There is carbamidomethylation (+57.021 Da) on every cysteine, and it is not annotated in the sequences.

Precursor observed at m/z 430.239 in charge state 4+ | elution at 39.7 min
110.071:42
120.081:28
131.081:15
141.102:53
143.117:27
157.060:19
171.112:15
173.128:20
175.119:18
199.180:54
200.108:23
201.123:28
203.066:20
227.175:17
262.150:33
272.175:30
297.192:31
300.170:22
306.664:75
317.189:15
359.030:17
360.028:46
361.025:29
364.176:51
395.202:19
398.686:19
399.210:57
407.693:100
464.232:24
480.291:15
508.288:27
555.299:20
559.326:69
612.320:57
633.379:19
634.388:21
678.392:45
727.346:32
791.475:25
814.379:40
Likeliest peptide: GTVHLIGLLSDGGVHSR (prob. 99%)
Mods: none | Elemental formula: C74H124N24O23 | Backbone bonds with an ion: 11 of 16 | Measured neutral mass: 1716.927 Da | Order taken from the database: G1-H4, I6-G7, G13-V14
Assignments: 110.071 -> immonium H, 131.081 -> a(2)+, 143.117 -> internal IG-CO, 171.112 -> internal IG, 173.128 -> internal TV-CO, 175.119 -> y(1)+, 199.180 -> internal LI-CO, 200.108 -> y(3)++, 201.123 -> internal TV, 203.066 -> internal SD, 227.175 -> internal LI, 262.150 -> y(2)+, 306.664 -> y(6)++, 364.176 -> y(7)++, 395.202 -> b(4)+, 398.686 -> y(8)-H2O++, 399.210 -> y(3)+, 407.693 -> y(8)++, 464.232 -> y(9)++, 480.291 -> a(5)+, 508.288 -> b(5)+, 555.299 -> y(5)+, 612.320 -> y(6)+, 678.392 -> b(7)+, 727.346 -> y(7)+, 791.475 -> b(8)+, 814.379 -> y(8)+

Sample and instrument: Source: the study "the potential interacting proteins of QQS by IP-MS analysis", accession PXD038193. Organism: Arabidopsis thaliana. Sample details: material: anthers; time: flower stage 12-15; genotype: wild type; extract: anti-FLAG immunoprecipitation. Proteolytic enzyme: trypsin. Measured on LTQ (HCD).